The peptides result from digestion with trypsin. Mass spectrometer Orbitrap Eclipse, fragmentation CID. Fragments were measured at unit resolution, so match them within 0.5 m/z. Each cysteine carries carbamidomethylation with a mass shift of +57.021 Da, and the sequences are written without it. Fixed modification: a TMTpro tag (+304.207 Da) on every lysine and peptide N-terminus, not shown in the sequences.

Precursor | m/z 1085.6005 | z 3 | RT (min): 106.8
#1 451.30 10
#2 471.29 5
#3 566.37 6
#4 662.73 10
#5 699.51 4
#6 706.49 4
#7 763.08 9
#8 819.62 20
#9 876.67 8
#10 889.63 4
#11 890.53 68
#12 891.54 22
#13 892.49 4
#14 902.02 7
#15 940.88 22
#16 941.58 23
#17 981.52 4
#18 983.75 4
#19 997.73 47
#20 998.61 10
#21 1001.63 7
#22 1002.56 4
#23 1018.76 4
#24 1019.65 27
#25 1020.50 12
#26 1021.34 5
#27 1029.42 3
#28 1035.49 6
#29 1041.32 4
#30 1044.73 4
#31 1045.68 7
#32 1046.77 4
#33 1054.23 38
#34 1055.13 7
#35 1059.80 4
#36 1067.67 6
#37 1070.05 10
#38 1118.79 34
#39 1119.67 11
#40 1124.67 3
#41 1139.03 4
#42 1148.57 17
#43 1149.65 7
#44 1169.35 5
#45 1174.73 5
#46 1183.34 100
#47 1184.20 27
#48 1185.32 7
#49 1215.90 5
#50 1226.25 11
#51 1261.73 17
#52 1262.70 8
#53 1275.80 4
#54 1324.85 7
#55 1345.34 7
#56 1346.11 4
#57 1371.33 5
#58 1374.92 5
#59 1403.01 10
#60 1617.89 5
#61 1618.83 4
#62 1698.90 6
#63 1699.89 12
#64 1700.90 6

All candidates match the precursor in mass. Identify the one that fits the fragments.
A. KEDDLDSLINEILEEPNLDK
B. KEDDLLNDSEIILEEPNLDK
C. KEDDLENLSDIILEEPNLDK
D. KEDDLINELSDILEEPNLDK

A - KEDDLDSLINEILEEPNLDK. Number of matched b and y ions: 22 for A, 16 for B, 16 for C and 15 for D.

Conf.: confident, 99%
Peak annotations:
* 451.30 = y1
* 566.37 = y2
* 890.53 = y5
* 1019.65 = y6
* 1148.57 = y7
* 1261.73 = y8
* 1374.92 = y9
* 1617.89 = y11
* 981.52 = b3
* 1324.85 = b6
* 662.73 = b6(2+)
* 706.49 = b7(2+)
* 763.08 = b8(2+)
* 819.62 = b9(2+)
* 876.67 = b10(2+)
* 940.88 = b11(2+)
* 997.73 = b12(2+)
* 1054.23 = b13(2+)
* 1118.79 = b14(2+)
* 1183.34 = b15(2+)
* 1345.34 = b18(2+)
* 1403.01 = b19(2+)
* 1001.63 = y6-18
* 891.54 = y5 M+1
* 1020.50 = y6 M+1
* 1149.65 = y7 M+1
* 1262.70 = y8 M+1
* 1618.83 = y11 M+1